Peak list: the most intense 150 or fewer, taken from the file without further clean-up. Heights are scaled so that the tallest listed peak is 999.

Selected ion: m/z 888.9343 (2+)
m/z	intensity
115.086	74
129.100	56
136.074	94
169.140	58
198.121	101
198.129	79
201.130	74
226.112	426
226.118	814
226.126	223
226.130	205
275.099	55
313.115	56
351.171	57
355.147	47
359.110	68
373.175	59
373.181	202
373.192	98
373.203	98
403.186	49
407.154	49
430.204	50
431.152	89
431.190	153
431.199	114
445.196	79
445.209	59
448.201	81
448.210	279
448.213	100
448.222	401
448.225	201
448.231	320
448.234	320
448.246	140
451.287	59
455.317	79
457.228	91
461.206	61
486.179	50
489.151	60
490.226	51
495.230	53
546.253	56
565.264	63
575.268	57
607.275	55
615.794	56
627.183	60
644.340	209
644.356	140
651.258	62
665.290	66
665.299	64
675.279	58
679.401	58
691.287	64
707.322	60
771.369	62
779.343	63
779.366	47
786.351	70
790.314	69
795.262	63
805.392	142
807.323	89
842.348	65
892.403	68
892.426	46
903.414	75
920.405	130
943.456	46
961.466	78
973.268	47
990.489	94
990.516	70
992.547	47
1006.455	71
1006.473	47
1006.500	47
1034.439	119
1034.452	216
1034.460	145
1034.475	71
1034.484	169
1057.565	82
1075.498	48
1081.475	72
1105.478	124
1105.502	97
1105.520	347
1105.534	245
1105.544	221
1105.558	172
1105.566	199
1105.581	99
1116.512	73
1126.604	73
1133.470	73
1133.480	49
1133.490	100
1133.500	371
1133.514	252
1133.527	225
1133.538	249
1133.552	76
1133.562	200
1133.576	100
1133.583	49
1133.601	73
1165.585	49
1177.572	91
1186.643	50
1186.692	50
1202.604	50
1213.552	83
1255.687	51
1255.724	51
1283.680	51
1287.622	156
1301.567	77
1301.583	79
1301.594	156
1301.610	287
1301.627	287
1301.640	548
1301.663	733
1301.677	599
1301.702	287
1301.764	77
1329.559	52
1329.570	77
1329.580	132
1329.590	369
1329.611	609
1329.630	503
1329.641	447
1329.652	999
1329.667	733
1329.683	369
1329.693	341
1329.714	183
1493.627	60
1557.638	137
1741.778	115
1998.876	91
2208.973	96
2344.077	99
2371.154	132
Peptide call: DENYERINVPVPQFG
Confidence in the match: 90%
Elemental formula: C79H117N21O26
Monoisotopic mass: 1775.8479 Da
Intensity explained: 15%
Backbone bonds with an ion: 8 of 14
Protein's organism: Homo sapiens
Neutral mass: 1775.854 Da
Order not fixed by the main ion series: D1-Y4, E5-R6, Q13-G15
Explained peaks: 351.17 is y3, 448.22 is y4, 644.34 is y6, 1255.69 is y11, 807.32 is b6, 920.41 is b7, 1034.45 is b8, 1133.53 is b9, 615.79 is b10++, 1329.64 is b11, 431.19 is y4-NH3, 790.31 is b6-NH3, 1116.51 is b9-NH3, 1213.55 is b10-NH3, 607.28 is b10-NH3++, 1006.46 is a8, 1105.52 is a9, 1301.64 is a11, 136.07 is immonium Y

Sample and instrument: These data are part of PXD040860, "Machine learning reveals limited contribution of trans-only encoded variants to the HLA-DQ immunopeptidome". Species: Homo sapiens. Undigested sample; no protease applied. Acquisition instrument: TripleTOF 5600.